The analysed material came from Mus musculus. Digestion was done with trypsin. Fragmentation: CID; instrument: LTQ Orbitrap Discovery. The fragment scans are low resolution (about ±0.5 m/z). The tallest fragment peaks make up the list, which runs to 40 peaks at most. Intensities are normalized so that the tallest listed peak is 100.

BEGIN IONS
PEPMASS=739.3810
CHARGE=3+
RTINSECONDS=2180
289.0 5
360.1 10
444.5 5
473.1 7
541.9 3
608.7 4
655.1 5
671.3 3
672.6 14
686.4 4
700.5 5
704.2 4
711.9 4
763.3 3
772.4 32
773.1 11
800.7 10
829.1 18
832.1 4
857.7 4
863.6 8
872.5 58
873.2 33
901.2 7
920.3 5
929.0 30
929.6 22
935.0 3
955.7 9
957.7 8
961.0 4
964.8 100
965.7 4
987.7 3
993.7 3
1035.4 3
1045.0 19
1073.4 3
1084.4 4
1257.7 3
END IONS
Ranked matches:
1) (cam)-AC(cam)ALSIAESC(cam)RPGDKVPSIK (confidence 85%)
Modified residues: carbamidomethylation on the N-terminus, carbamidomethylation on C2 and carbamidomethylation on C10 | Chemical formula: C92H158N28O31S2 | Explained intensity: 65% | Cleavages seen: 8 of 19 | Organism: Mus musculus | Order taken from the database: A7-E8, S9-D14, K15-K20
Peak annotations:
b2+	289.0
b3+	360.1
b4+	473.1
y6+	671.3
y12++	672.6
y14++	772.4
b14++	773.1
y15++	829.1
y16++	872.5
y17++	929.0
y18-H2O++	955.7
y18++	964.8
y19++	1045.0